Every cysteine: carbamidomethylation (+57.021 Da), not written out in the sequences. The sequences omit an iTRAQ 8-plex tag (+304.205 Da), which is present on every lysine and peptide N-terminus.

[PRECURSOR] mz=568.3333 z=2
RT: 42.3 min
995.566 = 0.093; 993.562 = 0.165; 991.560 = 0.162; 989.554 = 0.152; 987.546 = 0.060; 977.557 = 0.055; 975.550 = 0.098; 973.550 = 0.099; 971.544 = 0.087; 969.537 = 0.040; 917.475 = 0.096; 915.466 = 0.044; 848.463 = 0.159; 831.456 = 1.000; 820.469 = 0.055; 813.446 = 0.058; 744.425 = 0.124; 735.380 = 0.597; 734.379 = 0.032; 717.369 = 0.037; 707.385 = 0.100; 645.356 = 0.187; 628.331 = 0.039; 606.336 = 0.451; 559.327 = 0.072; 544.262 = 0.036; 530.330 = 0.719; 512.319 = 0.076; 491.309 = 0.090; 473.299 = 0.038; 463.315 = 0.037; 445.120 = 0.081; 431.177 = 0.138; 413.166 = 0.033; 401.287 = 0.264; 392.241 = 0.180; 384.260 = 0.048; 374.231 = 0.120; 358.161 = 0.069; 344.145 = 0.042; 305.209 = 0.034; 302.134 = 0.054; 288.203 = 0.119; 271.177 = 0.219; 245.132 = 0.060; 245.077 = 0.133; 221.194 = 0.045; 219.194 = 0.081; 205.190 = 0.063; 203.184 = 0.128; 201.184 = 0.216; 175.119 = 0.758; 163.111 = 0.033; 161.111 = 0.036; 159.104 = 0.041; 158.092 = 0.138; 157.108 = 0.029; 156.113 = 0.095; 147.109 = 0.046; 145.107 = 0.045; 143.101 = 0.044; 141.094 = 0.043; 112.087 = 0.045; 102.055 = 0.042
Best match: SVDEILR
Estimated probability: 0.99
Formula: C42[13C]7H86N13[15N]O16
Calculated mass: 1134.6551 Da
Mass error: -2.7 ppm
Backbone bonds with an ion: 6 of 6
Observed mass: 1134.652 Da
Labelled peaks:
995.566 = 0.093 "unknown"; 993.562 = 0.165 "unknown"; 991.560 = 0.162 "unknown"; 989.554 = 0.152 "unknown"; 987.546 = 0.060 "unknown"; 977.557 = 0.055 "unknown"; 975.550 = 0.098 "unknown"; 973.550 = 0.099 "unknown"; 971.544 = 0.087 "unknown"; 969.537 = 0.040 "unknown"; 917.475 = 0.096 "unknown"; 915.466 = 0.044 "unknown"; 848.463 = 0.159 "b5+"; 831.456 = 1.000 "unknown"; 820.469 = 0.055 "a5+"; 813.446 = 0.058 "unknown"; 744.425 = 0.124 "y6+"; 735.380 = 0.597 "b4+"; 734.379 = 0.032 "unknown"; 717.369 = 0.037 "b4-H2O+"; 707.385 = 0.100 "a4+"; 645.356 = 0.187 "y5+"; 628.331 = 0.039 "y5-NH3+"; 606.336 = 0.451 "b3+"; 559.327 = 0.072 "p-H2O++"; 544.262 = 0.036 "unknown"; 530.330 = 0.719 "y4+"; 512.319 = 0.076 "y4-H2O+"; 491.309 = 0.090 "b2+"; 473.299 = 0.038 "b2-H2O+"; 463.315 = 0.037 "a2+"; 445.120 = 0.081 "unknown"; 431.177 = 0.138 "unknown"; 413.166 = 0.033 "unknown"; 401.287 = 0.264 "y3+"; 392.241 = 0.180 "b1+"; 384.260 = 0.048 "y3-NH3+"; 374.231 = 0.120 "unknown"; 358.161 = 0.069 "DEI internal"; 344.145 = 0.042 "VDE internal"; 305.209 = 0.034 "whole tag"; 302.134 = 0.054 "unknown"; 288.203 = 0.119 "y2+"; 271.177 = 0.219 "y2-NH3+"; 245.132 = 0.060 "unknown"; 245.077 = 0.133 "DE internal"; 221.194 = 0.045 "unknown"; 219.194 = 0.081 "unknown"; 205.190 = 0.063 "unknown"; 203.184 = 0.128 "unknown"; 201.184 = 0.216 "unknown"; 175.119 = 0.758 "y1+"; 163.111 = 0.033 "unknown"; 161.111 = 0.036 "unknown"; 159.104 = 0.041 "unknown"; 158.092 = 0.138 "y1-NH3+"; 157.108 = 0.029 "y1-H2O+"; 156.113 = 0.095 "unknown"; 147.109 = 0.046 "unknown"; 145.107 = 0.045 "unknown"; 143.101 = 0.044 "unknown"; 141.094 = 0.043 "unknown"; 112.087 = 0.045 "imm R-NH3"; 102.055 = 0.042 "imm E"

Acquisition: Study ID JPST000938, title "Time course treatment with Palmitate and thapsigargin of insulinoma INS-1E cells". The sample comes from Rattus rattus. The sample: material: INS-1E insulinoma cells; strain: INS-1E. The protein sample was treated with trypsin for digestion. MS2 spectra: HCD, acquired on LTQ Orbitrap Velos.